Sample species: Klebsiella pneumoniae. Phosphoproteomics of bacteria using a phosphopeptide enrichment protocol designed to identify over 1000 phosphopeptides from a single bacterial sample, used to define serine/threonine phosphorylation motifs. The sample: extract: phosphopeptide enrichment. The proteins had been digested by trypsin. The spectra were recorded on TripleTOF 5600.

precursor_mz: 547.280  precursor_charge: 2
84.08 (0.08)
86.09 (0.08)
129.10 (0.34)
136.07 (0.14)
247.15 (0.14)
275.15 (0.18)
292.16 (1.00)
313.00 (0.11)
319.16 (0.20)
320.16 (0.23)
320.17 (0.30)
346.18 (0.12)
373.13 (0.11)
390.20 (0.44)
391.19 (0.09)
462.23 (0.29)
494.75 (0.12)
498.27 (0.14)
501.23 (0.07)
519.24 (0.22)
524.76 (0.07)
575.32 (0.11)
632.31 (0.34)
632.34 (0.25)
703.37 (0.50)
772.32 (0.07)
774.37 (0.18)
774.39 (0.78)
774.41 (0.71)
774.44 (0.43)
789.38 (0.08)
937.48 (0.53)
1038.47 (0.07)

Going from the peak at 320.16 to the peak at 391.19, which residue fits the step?
They sit 71.03 apart, and that matches alanine (A) (residue mass 71.04).

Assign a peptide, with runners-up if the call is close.
[Carbamidomethyl]-VYAAIEAGDK
Confidence in the match: good

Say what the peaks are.
y(3) = 319.16, y(4) = 390.20, y(5) = 519.24, y(6) = 632.31, y(7) = 703.37, y(8) = 774.39, y(9) = 937.48, b(2) = 320.16, b(3) = 391.19, b(4) = 462.23, b(5) = 575.32, y(5)-H2O = 501.23, a(1) = 129.10, a(2) = 292.16, internal EAGD = 373.13, immonium K-NH3 = 84.08, immonium L/I = 86.09

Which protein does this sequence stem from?
Small ribosomal subunit protein bS20 (rpsT, P45601), residues 27 to 36.

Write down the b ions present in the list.
b2, b3, b4 and b5.

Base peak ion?
What appears at m/z 292.16 is a(2), namely the first 2 residues (VY), charge 1+, minus CO.

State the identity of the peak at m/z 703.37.
The peak at m/z 703.37 comes from y(7), that is, the last 7 residues (AIEAGDK), charge 1+.